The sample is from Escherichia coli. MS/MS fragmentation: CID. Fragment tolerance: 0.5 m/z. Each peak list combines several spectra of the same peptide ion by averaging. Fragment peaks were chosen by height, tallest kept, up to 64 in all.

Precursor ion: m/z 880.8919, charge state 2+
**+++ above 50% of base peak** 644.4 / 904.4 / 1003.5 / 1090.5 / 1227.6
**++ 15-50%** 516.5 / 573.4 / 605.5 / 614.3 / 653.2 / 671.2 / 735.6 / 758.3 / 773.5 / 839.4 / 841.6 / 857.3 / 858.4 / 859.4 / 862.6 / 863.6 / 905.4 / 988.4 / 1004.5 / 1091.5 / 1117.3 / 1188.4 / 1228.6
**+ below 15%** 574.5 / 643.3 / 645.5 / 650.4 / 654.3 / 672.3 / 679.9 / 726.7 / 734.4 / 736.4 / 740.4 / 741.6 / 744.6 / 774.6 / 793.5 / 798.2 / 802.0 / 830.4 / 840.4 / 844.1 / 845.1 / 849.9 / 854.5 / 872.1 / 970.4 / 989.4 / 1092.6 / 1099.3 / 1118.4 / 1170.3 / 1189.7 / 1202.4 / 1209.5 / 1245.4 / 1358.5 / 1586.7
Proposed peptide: TGDEMHSVMEAGPMLR (99%)
Modifications: none
Molecular formula: C71H117N21O25S3
From protein: Malate synthase G (glcB, P37330)
Species: Escherichia coli
Residues the ladder does not order: P13-L15
Peak labels: y10 (1090.5), y6 (644.4), y8 (904.4), y11 (1227.6), y9 (1003.5), y7 (773.5), y5 (573.4), b6 (671.2), y10+i (1091.5), b8-H2O (839.4), b8 (857.3), b6-H2O (653.2), b11 (1188.4), y8+i (905.4), y11+i (1228.6), b10 (1117.3), y9+i (1004.5), b7 (758.3), b9 (988.4), y11²⁺ or b12-H2O²⁺ (614.3), b8+i (858.4), y6+i (645.5), y13²⁺ (744.6), b7-H2O (740.4), b12 (1245.4), b10+i (1118.4), y7+i (774.6), a6 (643.3), y5+i (574.5), p-H2O²⁺ (872.1), b9-H2O (970.4), b15 (1586.7), b8-H2O+i (840.4), b6+i (672.3), y15²⁺ (830.4), y14²⁺ (802.0), b6-H2O+i (654.3), b9+i (989.4), y12 (1358.5), b7-H2O+i (741.6), y12²⁺ (679.9)